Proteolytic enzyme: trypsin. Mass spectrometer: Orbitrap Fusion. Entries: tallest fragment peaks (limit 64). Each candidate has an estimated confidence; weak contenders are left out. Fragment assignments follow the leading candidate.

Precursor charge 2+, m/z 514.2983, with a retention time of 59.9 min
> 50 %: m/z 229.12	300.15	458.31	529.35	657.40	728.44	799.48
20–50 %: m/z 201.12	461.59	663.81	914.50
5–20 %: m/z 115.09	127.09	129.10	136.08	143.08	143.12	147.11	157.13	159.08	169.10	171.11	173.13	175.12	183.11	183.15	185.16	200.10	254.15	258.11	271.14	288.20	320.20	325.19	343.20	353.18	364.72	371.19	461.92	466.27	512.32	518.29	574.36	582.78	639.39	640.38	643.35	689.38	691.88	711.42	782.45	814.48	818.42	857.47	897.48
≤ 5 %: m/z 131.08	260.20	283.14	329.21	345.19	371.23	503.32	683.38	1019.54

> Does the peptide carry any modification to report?
Negative.

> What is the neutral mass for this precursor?
1026.582 Da, i.e. (m/z − 1.00728) × 2.

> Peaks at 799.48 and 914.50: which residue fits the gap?
The observed gap, 115.02, agrees with the residue mass of aspartate (D), 115.03.

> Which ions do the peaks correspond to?
175.12 y1 +R, 288.20 y2 +L, 458.31 y4 +GI, 529.35 y5 +A, 657.40 y6 +Q, 329.21 y6 2+, 728.44 y7 +A, 799.48 y8 +A, 914.50 y9 +D, 229.12 b2 +LD, 300.15 b3 +A, 371.19 b4 +A, 512.32 y5-NH3, 640.38 y6-NH3, 711.42 y7-NH3, 782.45 y8-NH3, 897.48 y9-NH3, 353.18 b4-H2O, 201.12 a2, 343.20 a4, 115.09 internal AA-CO, 143.08 internal AA, 143.12 internal GI-CO, 171.11 internal GI, 200.10 internal AQ, 258.11 internal DAA, 271.14 internal AAQ

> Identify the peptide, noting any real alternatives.
LDAAQAGILR - very strong